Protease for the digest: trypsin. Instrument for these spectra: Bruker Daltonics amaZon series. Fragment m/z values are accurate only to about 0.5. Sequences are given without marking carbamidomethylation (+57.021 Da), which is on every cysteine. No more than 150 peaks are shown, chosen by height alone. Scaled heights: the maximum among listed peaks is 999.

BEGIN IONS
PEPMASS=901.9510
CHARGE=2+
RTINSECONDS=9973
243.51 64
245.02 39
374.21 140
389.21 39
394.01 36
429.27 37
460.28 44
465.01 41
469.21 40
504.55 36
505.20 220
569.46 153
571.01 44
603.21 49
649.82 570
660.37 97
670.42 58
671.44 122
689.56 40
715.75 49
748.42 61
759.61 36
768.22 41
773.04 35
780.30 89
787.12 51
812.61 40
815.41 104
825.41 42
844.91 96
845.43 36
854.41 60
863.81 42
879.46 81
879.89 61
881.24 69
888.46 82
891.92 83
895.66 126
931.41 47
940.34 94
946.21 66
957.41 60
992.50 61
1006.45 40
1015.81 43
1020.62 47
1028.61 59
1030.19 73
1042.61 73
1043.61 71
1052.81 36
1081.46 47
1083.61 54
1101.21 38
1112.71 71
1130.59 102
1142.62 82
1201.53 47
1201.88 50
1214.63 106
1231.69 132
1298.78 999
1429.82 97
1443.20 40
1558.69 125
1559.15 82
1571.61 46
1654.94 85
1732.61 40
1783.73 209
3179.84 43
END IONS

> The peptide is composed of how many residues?
A total of 16 residues.

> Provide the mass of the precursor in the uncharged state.
1801.887 Da [(m/z − 1.00728) × 2].

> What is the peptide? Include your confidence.
IMEMPPMEAIAEAIEK (confidence 0.99)

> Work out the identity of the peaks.
389.21 -> y3 | 460.28 -> y4 | 660.37 -> y6 | 1201.88 -> y11 | 1298.78 -> y12 | 649.82 -> y12^2 | 1429.82 -> y13 | 715.75 -> y13^2 | 1558.69 -> y14 | 780.30 -> y14^2 | 845.43 -> y15^2 | 245.02 -> b2 | 374.21 -> b3 | 505.20 -> b4 | 1214.63 -> b11 | 812.61 -> b7-18 | 671.44 -> a6 | 931.41 -> a8

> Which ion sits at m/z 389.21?
Ion: y3. m/z: 389.21. Corresponds to the last 3 residues (IEK), charge 1+.

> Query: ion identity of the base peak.
Ion: y12. m/z: 1298.78. Corresponds to the last 12 residues (PPMEAIAEAIEK), charge 1+.

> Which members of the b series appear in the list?
b2, b3, b4 and b11.